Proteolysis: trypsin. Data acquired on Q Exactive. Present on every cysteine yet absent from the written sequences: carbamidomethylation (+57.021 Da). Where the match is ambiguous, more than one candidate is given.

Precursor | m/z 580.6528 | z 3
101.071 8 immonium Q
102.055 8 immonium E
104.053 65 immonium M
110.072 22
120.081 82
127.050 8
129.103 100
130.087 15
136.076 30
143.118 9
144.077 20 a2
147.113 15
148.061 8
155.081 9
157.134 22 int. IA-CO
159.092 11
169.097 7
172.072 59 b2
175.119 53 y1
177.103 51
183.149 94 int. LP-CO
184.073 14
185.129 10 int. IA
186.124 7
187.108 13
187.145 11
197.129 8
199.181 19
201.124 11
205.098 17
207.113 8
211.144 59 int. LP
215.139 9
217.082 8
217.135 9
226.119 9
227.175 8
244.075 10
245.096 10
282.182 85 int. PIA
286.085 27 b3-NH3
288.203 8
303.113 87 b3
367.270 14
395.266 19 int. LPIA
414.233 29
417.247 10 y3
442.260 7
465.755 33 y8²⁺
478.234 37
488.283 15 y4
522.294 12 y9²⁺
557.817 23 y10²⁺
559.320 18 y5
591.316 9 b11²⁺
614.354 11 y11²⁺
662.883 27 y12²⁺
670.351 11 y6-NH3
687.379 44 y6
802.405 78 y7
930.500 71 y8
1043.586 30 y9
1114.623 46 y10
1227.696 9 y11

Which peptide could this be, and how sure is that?
NGMLPIAIKDQAALER
Confidence in the match: high
Next best: -